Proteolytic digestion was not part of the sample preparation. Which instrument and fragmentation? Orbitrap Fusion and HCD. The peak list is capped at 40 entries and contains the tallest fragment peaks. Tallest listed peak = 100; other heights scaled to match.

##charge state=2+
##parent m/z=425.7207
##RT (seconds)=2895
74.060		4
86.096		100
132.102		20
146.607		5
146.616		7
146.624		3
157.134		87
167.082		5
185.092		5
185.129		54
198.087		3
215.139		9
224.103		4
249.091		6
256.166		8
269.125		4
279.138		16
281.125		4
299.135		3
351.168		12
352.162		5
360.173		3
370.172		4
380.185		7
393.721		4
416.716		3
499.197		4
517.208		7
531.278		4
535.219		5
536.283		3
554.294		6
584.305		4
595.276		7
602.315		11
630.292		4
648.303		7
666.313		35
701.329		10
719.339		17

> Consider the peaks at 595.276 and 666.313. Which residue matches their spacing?
A difference of 71.037 is observed; it matches alanine (A), residue mass 71.037.

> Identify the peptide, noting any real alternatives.
ALAGGTTM[Oxidation]I
P(correct): 99%
Close rivals: none

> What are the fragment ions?
74.060 = immonium T; 86.096 = immonium L/I; 132.102 = y(1); 157.134 = a(2); 185.129 = b(2); 215.139 = y(2)-CH4SO; 249.091 = internal TM[Oxidation]; 256.166 = b(3); 279.138 = y(2); 380.185 = y(3); 393.721 = precursor-CH4SO(2+); 416.716 = precursor-H2O(2+); 531.278 = y(6)-CH4SO; 554.294 = b(7)-H2O; 595.276 = y(6); 602.315 = y(7)-CH4SO; 648.303 = y(7)-H2O; 666.313 = y(7); 701.329 = b(8)-H2O; 719.339 = b(8)